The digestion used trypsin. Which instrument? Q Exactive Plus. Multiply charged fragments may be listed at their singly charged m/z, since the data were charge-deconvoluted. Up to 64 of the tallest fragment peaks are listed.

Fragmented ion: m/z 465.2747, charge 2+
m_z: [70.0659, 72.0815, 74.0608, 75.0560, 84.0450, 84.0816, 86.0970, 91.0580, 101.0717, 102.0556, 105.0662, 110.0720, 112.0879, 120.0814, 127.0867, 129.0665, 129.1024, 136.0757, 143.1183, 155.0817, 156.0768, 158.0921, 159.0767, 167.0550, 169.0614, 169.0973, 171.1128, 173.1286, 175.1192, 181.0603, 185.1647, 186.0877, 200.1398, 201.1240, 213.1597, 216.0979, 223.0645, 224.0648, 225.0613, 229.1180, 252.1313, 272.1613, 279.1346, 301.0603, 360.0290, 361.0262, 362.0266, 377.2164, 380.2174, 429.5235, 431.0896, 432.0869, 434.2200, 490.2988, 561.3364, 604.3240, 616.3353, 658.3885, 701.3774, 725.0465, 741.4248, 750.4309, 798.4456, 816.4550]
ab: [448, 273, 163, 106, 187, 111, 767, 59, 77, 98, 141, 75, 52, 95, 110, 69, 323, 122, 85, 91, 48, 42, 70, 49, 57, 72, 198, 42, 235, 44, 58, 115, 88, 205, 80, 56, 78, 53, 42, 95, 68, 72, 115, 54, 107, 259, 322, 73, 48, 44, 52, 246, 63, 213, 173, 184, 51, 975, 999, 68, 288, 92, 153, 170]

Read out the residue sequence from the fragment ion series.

The precursor ion (m/z 465.2747, charge 2+) has a neutral mass of 928.535 Da.

We read the y series from the C-terminus, starting from water plus a proton (19.018):
y1 175.1192: +156.1014 = R
y3 377.2164: +202.0972 = maybe A + M, or T + T; order not shown
y4 490.2988: +113.0824 = L/I
y5 561.3364: +71.0376 = A
y6 658.3885: +97.0521 = P
y8 816.4550: +158.0665 = maybe A + S, or G + T; order not shown
Mass difference, last y ion to MH+: 113.09 = L/I

b series, read from the N-terminus, beginning at a proton (1.007):
b2 171.1128: +170.1055 = maybe A + V, or G + L/I; order not shown
b3 272.1613: +101.0485 = T

b 171.1128 plus y 816.4550 differs from the neutral mass plus two protons by 57.02 = G

Together the steps give LGTPAL[gap 202.0972]R, with each open stretch written as its mass. I and L are not distinguished.

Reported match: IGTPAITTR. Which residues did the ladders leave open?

202.0972: TT, 202.095 by calculation
The whole peptide comes to 928.534 Da, against 928.535 measured.

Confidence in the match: almost certain, 99%
Fragment assignments: 70.0659 [P immonium], 74.0608 [T immonium], 86.0970 [L/I immonium], 112.0879 [R-17 immonium], 143.1183 [a2], 158.0921 [y1-17], 171.1128 [b2], 175.1192 [y1], 272.1613 [b3], 377.2164 [y3], 380.2174 [y7(2+)], 490.2988 [y4], 561.3364 [y5], 658.3885 [y6], 741.4248 [y7-18], 798.4456 [y8-18], 816.4550 [y8]